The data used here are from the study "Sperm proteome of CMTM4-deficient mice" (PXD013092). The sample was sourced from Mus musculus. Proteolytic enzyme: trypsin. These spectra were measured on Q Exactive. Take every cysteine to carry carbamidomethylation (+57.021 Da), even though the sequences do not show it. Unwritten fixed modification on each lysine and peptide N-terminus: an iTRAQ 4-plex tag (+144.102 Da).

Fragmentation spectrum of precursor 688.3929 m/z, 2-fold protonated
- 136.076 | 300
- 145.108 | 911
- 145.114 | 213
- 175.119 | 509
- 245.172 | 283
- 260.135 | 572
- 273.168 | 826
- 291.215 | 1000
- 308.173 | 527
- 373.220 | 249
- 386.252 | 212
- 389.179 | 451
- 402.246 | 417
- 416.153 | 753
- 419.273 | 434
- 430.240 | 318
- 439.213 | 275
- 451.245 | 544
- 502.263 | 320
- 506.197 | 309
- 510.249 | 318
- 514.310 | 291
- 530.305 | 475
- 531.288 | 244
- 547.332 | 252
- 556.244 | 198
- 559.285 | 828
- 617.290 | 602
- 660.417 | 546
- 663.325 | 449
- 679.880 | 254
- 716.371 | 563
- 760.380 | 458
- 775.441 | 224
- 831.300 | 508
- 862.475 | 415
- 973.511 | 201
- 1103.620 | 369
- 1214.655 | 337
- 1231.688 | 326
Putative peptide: QLQSDLQQK
Reliability: very strong
Lower-ranked matches: none in contention
Elemental formula: C53[13C]6H102N16[15N]2O19 | Calculated mass: 1374.7711 Da | Precursor mass error: +0.1 ppm | Matched intensity: 44% | Precursor neutral mass: 1374.771 Da
Peak annotations:
- whole tag, 145.108
- a1, 245.172
- b1, 273.168
- y1, 291.215
- b2, 386.252
- y2-NH3, 402.246
- y2, 419.273
- b3, 514.310
- y3-NH3, 530.305
- y3, 547.332
- y4, 660.417
- parent-NH3(2+), 679.880
- b5, 716.371
- y5, 775.441
- y6, 862.475
- y7-NH3, 973.511
- y8, 1103.620